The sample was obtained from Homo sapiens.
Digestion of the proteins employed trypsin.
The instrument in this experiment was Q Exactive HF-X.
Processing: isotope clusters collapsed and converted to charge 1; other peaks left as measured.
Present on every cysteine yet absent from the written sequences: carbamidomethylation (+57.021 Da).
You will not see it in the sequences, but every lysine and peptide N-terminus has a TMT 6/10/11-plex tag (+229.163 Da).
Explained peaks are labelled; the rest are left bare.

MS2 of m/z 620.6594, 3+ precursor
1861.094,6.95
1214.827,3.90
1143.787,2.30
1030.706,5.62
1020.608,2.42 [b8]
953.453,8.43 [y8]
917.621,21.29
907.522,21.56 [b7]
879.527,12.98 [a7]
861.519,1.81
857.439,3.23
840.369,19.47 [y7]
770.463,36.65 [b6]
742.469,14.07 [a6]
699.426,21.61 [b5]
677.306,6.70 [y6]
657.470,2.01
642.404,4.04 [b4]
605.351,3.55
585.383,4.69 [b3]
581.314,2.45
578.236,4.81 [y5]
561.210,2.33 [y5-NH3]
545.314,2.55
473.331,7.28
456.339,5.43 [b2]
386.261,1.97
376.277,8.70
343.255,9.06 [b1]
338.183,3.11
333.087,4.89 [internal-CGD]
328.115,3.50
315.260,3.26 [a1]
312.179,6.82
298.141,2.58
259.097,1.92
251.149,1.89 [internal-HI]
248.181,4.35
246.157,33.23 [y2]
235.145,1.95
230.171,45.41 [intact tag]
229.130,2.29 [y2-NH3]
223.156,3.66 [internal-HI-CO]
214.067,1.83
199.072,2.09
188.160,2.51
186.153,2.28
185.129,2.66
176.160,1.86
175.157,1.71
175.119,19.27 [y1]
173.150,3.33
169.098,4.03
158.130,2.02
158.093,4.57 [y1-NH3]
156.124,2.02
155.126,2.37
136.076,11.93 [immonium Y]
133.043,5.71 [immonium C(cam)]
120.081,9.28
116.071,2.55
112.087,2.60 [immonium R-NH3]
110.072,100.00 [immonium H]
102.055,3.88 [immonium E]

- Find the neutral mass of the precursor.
  1858.956 Da, which is the difference m/z − 1.00728 multiplied by 3.

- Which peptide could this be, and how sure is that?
  LIEGGAHIYVCGDAR (confidence 99%)

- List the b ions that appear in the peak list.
  b1, b2, b3, b4, b5, b6, b7 and b8.

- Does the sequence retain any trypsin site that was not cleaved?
  No site was missed.

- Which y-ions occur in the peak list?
  y1, y2, y5, y6, y7 and y8.